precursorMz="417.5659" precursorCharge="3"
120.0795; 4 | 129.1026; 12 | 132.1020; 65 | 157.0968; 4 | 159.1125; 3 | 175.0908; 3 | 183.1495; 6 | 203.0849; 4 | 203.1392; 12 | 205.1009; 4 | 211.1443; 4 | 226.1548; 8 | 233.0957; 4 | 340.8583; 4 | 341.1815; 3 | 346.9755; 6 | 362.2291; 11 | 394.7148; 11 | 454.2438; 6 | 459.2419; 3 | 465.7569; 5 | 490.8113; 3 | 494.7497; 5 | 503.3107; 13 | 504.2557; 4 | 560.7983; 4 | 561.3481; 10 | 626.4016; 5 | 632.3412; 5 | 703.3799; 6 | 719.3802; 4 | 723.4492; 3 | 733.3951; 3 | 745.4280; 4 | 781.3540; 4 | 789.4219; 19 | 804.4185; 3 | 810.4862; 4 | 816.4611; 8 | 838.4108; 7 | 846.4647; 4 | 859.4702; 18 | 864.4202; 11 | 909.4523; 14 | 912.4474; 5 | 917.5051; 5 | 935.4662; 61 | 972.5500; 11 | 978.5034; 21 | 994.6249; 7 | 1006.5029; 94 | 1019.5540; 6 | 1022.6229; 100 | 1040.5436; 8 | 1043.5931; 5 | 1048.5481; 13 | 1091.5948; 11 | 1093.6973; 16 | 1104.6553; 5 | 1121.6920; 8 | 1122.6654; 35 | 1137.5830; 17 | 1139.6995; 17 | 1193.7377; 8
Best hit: IPKDYKTMAAL
Conf.: 99%
Modified residues: none; Elemental formula: C57H95N13O16S; Calculated monoisotopic mass: 1249.6740 Da; Matched intensity: 15%; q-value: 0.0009; Source protein: cAMP-dependent protein kinase type I-alpha regulatory subunit (PRKAR1A, P10644); Taxon: Homo sapiens; Measured neutral mass: 1249.676 Da
Ions assigned:
132.1020,y1
183.1495,a2
203.1392,y2
211.1443,b2
745.4280,b6
846.4647,b7
912.4474,y8
1040.5436,y9
1048.5481,b9

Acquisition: The sample material stems from Homo sapiens. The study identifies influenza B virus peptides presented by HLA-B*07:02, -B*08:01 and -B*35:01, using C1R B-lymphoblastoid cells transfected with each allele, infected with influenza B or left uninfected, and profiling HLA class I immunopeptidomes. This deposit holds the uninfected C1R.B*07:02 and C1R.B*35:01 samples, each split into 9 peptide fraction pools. Protease: none. Which instrument? Q Exactive.